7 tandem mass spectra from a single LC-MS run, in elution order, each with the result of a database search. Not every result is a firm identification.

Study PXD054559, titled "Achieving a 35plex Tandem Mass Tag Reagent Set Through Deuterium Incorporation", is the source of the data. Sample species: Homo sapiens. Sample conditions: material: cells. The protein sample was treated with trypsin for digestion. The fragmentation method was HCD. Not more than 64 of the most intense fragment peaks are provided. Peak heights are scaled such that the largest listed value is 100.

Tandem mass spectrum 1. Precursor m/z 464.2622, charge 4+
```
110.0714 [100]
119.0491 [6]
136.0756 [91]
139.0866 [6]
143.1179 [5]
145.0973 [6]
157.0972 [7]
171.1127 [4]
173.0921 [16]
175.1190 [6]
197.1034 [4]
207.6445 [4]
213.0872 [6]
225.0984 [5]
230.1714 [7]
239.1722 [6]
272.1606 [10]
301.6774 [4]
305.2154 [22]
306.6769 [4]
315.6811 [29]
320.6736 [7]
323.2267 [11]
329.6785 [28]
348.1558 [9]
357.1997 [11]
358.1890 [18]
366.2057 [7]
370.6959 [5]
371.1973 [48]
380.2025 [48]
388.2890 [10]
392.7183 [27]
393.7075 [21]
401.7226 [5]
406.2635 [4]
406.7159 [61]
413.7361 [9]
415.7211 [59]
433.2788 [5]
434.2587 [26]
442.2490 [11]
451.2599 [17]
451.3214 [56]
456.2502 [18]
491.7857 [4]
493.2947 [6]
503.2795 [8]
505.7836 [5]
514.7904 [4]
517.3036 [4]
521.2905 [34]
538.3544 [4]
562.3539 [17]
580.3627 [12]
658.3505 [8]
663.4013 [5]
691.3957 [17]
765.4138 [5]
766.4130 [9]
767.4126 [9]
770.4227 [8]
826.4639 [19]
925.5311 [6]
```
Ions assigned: [(110.0714, "immonium H"), (136.0756, "immonium Y"), (143.1179, "internal AV-CO"), (145.0973, "internal TA-CO"), (171.1127, "internal AV"), (173.0921, "internal TA"), (197.1034, "internal SH-CO"), (213.0872, "internal T(-h2o)E"), (225.0984, "internal SH"), (272.1606, "internal TAV"), (305.2154, "tag ion"), (320.6736, "b3-H2O++"), (329.6785, "b3++"), (371.1973, "b4-H2O++"), (380.2025, "b4++"), (406.2635, "a1"), (406.7159, "b5-H2O++"), (413.7361, "y4++"), (415.7211, "b5++"), (434.2587, "b1"), (451.3214, "y1"), (456.2502, "b6-H2O++"), (493.2947, "a2"), (503.2795, "b2-H2O"), (505.7836, "b7-H2O++"), (514.7904, "b7++"), (521.2905, "b2"), (562.3539, "y2-H2O"), (580.3627, "y2"), (658.3505, "b3"), (663.4013, "y3"), (826.4639, "y4"), (925.5311, "y5")]
Candidates, best first:
1. (tmtpro)-ESHTAVVYT(-h2o)EK(tmtpro) (highly likely)
Modified residues: a TMTpro tag on the N-terminus, dehydration on T9 and a TMTpro tag on K11
Formula: C71[13C]14H134N16[15N]4O25
Calculated mass: 1853.0180 Da
Explained intensity: 72%
Bond coverage: 10 of 10
Precursor neutral mass: 1853.020 Da

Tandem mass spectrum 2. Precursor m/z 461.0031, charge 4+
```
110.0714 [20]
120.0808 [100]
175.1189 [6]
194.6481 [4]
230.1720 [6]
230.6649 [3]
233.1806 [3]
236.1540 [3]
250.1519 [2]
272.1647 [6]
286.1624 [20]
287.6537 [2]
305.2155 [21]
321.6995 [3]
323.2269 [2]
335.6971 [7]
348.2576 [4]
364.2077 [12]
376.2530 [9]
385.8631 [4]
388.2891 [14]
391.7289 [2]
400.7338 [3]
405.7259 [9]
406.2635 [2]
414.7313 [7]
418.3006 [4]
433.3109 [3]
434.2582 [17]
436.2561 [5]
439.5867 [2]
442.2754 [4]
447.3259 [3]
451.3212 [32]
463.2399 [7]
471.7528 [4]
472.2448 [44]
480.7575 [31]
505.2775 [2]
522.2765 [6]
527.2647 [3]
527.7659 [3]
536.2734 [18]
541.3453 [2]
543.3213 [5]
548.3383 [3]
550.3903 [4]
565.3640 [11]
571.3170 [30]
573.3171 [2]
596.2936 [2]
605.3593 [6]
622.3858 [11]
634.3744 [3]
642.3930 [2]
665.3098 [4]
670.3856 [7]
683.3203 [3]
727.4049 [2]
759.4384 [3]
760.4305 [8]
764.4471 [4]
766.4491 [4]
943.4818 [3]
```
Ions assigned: [(110.0714, "immonium H"), (120.0808, "immonium F"), (286.1624, "b2++"), (305.2155, "tag ion"), (335.6971, "b3++"), (364.2077, "b4++"), (405.7259, "b5-H2O++"), (406.2635, "a1"), (414.7313, "b5++"), (433.3109, "y1-H2O"), (434.2582, "b1"), (451.3212, "y1"), (463.2399, "b6-H2O++"), (472.2448, "b6++"), (527.2647, "b7-H2O++"), (527.7659, "b7-NH3++"), (536.2734, "b7++"), (543.3213, "a2"), (548.3383, "y2-NH3"), (565.3640, "y2"), (571.3170, "b2"), (605.3593, "y3-NH3"), (622.3858, "y3"), (642.3930, "a3"), (670.3856, "b3"), (727.4049, "b4"), (943.4818, "b6")]
Candidates, best first:
1. (tmtpro)-EHVGTDQFGNK(tmtpro) via the M+1 peak (almost certain)
Modified residues: a TMTpro tag on the N-terminus and a TMTpro tag on K11
Formula: C68[13C]14H128N18[15N]4O25
Calculated mass: 1838.9772 Da
Explained intensity: 70%
Bond coverage: 10 of 10
Precursor neutral mass: 1839.983 Da (M+1 peak)

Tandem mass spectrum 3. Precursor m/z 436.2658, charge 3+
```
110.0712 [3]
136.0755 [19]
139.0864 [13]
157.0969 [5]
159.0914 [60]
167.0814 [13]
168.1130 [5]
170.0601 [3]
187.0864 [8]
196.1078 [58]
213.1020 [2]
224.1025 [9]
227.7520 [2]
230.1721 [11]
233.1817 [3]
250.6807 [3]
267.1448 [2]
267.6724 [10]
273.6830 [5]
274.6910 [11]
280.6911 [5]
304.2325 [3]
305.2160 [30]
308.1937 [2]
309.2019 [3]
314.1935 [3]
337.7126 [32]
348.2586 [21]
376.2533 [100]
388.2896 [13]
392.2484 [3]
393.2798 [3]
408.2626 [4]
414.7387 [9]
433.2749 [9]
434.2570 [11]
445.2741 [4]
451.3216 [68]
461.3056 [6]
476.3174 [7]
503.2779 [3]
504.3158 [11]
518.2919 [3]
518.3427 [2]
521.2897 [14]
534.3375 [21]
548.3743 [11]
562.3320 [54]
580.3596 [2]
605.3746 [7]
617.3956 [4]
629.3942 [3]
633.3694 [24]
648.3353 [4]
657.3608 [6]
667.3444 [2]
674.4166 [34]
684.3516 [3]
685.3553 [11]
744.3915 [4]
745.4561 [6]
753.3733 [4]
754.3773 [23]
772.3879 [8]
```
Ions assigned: [(139.0864, "internal S(-h2o)P-CO"), (159.0914, "immonium W"), (167.0814, "internal S(-h2o)P"), (224.1025, "internal GS(-h2o)P"), (274.6910, "y2++"), (305.2160, "tag ion"), (309.2019, "y3++"), (337.7126, "y4++"), (348.2586, "a1"), (376.2533, "b1"), (451.3216, "y1"), (534.3375, "a2"), (548.3743, "y2"), (562.3320, "b2"), (605.3746, "a3"), (617.3956, "y3"), (633.3694, "b3"), (674.4166, "y4"), (745.4561, "y5")]
Candidates, best first:
1. (tmtpro)-AWAGS(-h2o)PK(tmtpro) (highly likely)
Modified residues: a TMTpro tag on the N-terminus, dehydration on S5 and a TMTpro tag on K7
Formula: C49[13C]14H97N11[15N]4O14
Calculated mass: 1305.7691 Da
Explained intensity: 61%
Bond coverage: 6 of 6
Precursor neutral mass: 1305.776 Da

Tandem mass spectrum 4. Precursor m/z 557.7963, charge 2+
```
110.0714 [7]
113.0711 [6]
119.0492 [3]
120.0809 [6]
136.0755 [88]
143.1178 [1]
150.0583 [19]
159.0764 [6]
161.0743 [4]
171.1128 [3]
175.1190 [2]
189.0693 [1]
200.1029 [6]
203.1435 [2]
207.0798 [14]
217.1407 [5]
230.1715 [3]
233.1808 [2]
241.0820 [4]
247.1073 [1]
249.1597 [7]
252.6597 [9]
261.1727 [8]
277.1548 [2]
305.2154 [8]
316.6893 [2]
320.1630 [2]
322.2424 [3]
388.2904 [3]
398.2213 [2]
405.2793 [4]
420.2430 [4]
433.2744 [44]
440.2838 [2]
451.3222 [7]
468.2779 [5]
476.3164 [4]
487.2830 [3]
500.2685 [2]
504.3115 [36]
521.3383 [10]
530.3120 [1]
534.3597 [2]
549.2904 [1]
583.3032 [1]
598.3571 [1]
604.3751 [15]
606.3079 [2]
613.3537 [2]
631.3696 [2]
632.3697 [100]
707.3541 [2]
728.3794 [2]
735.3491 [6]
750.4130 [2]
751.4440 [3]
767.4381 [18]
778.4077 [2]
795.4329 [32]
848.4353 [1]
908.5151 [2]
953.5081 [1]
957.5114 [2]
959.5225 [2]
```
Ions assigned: [(136.0755, "immonium Y"), (143.1178, "internal LG-CO"), (150.0583, "y1"), (171.1128, "internal LG"), (189.0693, "y2-H2O"), (200.1029, "internal AQ"), (207.0798, "y2"), (249.1597, "internal YL-CO"), (277.1548, "internal YL"), (305.2154, "tag ion"), (320.1630, "y3"), (405.2793, "a1"), (433.2744, "b1"), (476.3164, "a2"), (487.2830, "b2-NH3"), (504.3115, "b2"), (549.2904, "parent-NH3++"), (604.3751, "a3"), (632.3697, "b3"), (767.4381, "a4"), (778.4077, "b4-NH3"), (795.4329, "b4"), (908.5151, "b5")]
Candidates, best first:
1. (tmtpro)-QAQYLGM (almost certain)
Modified residues: a TMTpro tag on the N-terminus
Formula: C43[13C]7H80N10[15N]2O14S
Calculated mass: 1113.5813 Da
Explained intensity: 74%
Bond coverage: 6 of 6
Precursor neutral mass: 1113.578 Da
Specificity: one end was not made by the enzyme

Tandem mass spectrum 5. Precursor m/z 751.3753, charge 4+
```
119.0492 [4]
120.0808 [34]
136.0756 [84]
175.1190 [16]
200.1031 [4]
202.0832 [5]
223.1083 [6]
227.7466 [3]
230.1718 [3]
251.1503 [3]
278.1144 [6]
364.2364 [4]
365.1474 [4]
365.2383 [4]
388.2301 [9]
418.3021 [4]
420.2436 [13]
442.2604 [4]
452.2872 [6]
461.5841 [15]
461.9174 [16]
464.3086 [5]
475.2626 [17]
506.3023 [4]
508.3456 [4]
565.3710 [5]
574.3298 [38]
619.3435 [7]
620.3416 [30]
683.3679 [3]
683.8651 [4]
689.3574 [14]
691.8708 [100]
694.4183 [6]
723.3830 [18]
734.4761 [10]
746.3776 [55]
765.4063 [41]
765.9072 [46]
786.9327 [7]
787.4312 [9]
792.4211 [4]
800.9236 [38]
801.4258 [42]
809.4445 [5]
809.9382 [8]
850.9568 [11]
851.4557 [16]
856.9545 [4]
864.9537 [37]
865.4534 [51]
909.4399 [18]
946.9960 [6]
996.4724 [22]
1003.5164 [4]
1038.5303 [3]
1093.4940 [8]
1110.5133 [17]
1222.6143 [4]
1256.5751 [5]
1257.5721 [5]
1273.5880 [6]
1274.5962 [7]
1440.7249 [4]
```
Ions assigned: [(120.0808, "immonium F"), (136.0756, "immonium Y"), (175.1190, "y1"), (200.1031, "internal AQ"), (202.0832, "internal NS"), (251.1503, "internal LH"), (278.1144, "internal YN"), (365.1474, "internal YNS"), (388.2301, "y4"), (420.2436, "b1"), (442.2604, "b5++"), (461.5841, "b10+++"), (461.9174, "b10+++ 13C"), (475.2626, "y5"), (574.3298, "y6"), (689.3574, "y7"), (691.8708, "b10++"), (746.3776, "y8"), (765.4063, "b11++"), (765.9072, "b11++ 13C"), (800.9236, "b12++"), (801.4258, "b12++ 13C"), (864.9537, "b13++"), (865.4534, "b13++ 13C"), (909.4399, "y9"), (996.4724, "y10"), (1003.5164, "b15++"), (1093.4940, "y11-NH3"), (1110.5133, "y11"), (1273.5880, "y12"), (1274.5962, "y12 13C")]
Candidates, best first:
1. (tmtpro)-N(deam)GLHRPVSTDFAQYNSYGDVSGGVR via the M+1 peak (highly likely)
Modified residues: a TMTpro tag on the N-terminus and deamidation on N1
Formula: C124[13C]7H198N36[15N]2O43
Calculated mass: 3000.4651 Da
Explained intensity: 78%
Bond coverage: 15 of 24
Precursor neutral mass: 3001.472 Da (M+1 peak)

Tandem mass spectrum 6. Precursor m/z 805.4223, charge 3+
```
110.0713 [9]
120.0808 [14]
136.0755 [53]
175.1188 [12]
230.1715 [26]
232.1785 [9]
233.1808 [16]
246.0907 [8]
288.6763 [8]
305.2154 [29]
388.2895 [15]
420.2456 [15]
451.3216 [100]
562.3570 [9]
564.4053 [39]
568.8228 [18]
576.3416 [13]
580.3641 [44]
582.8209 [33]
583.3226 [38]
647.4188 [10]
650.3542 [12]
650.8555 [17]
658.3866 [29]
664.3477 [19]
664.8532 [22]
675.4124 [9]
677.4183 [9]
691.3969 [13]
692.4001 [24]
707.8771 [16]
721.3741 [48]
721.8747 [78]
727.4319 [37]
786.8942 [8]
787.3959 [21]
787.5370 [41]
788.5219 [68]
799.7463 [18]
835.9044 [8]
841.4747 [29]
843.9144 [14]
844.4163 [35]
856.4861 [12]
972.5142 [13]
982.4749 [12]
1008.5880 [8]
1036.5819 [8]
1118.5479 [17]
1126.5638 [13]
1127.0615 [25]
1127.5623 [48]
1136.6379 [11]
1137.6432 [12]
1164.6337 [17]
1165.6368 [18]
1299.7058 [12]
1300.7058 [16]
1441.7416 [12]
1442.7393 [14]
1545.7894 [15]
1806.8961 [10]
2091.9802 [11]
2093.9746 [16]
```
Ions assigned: [(120.0808, "immonium F"), (136.0755, "immonium Y"), (288.6763, "b2++"), (305.2154, "tag ion"), (420.2456, "b1"), (451.3216, "y1"), (562.3570, "y2-H2O"), (576.3416, "b2"), (580.3641, "y2"), (582.8209, "b7++"), (583.3226, "b7++ 13C"), (647.4188, "a3"), (658.3866, "b3-NH3"), (664.3477, "b8++"), (664.8532, "b8++ 13C"), (675.4124, "b3"), (721.3741, "b9++"), (721.8747, "b9++ 13C"), (727.4319, "y3"), (786.8942, "b10++"), (787.3959, "b10++ 13C"), (841.4747, "y4"), (843.9144, "b11++"), (844.4163, "b11++ 13C"), (856.4861, "b5-NH3"), (972.5142, "y5"), (1036.5819, "b6"), (1136.6379, "a7"), (1137.6432, "a7 13C"), (1164.6337, "b7"), (1165.6368, "b7 13C"), (1441.7416, "b9"), (1442.7393, "b9 13C")]
Candidates, best first:
1. (tmtpro)-DRVPTYQYNMNFEK(tmtpro) via the M+1 peak (highly likely)
Modified residues: a TMTpro tag on the N-terminus and a TMTpro tag on K14
Formula: C96[13C]14H167N23[15N]4O31S
Calculated mass: 2412.2393 Da
Explained intensity: 59%
Bond coverage: 11 of 13
Precursor neutral mass: 2413.245 Da (M+1 peak)

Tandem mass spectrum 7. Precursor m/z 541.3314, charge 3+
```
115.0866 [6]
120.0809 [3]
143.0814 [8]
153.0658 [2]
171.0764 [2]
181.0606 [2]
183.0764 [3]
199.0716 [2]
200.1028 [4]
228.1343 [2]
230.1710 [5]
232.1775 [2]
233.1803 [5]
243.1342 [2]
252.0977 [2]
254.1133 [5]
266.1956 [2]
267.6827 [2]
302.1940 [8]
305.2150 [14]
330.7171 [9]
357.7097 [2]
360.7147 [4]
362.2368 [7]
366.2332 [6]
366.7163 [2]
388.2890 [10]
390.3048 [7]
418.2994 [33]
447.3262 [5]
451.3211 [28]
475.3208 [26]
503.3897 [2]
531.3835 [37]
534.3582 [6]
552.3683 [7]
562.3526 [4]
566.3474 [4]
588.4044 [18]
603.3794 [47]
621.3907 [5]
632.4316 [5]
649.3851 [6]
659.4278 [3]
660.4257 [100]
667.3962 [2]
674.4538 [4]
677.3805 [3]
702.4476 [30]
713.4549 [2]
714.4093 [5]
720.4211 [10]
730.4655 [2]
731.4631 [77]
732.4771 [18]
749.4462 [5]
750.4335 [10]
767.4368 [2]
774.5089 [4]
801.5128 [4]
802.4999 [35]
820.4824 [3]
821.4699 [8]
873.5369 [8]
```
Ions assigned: [(115.0866, "internal AA-CO"), (143.0814, "internal AA"), (153.0658, "internal S(-h2o)T-H2O"), (171.0764, "internal S(-h2o)T"), (200.1028, "internal AQ"), (243.1342, "internal LE"), (267.6827, "y2-H2O++"), (302.1940, "y3-H2O++"), (305.2150, "tag ion"), (366.7163, "y4-NH3++"), (390.3048, "a1"), (418.2994, "b1"), (451.3211, "y1"), (503.3897, "a2"), (531.3835, "b2"), (534.3582, "y2-H2O"), (552.3683, "y2"), (603.3794, "y3-H2O"), (621.3907, "y3"), (632.4316, "a3"), (660.4257, "b3"), (713.4549, "b4-H2O"), (731.4631, "b4"), (749.4462, "y4"), (774.5089, "a5"), (802.4999, "b5"), (820.4824, "y5"), (873.5369, "b6")]
Candidates, best first:
1. (tmtpro)-LLEAAAQS(-h2o)TK(tmtpro) (about even)
2. (tmtpro)-LLEAAAQST(-h2o)K(tmtpro) (about even)
Precursor neutral mass: 1620.972 Da